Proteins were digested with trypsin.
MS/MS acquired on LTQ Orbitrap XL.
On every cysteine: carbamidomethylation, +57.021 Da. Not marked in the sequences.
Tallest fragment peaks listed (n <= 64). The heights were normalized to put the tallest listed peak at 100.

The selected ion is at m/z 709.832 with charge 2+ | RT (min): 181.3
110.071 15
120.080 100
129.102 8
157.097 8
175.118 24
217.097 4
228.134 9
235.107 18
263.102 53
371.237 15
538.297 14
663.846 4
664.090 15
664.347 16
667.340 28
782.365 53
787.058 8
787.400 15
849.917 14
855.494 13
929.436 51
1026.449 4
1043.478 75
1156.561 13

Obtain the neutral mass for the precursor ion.
The neutral mass is 1417.649 Da, from (m/z − 1.00728) × 2.

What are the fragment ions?
175.118 = y1+ +R | 538.297 = y4+ +SYI | 667.340 = y5+ +E | 782.365 = y6+ +D | 929.436 = y7+ +F | 1043.478 = y8+ +N | 1156.561 = y9+ +I | 263.102 = b2+ +FD | 1026.449 = y8-NH3+ | 235.107 = a2+ | 228.134 = int. IN | 120.080 = F immonium

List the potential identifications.
FDINFDESYIR [0.99]

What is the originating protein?
Protein OrfX2/OrfX3/P47 domain-containing protein (PP_2006, Q88LC9), residues 358 to 368.

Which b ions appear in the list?
b2.

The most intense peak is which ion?
m/z 120.080 represents F immonium, namely the immonium ion of phenylalanine.

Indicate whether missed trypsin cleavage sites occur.
None.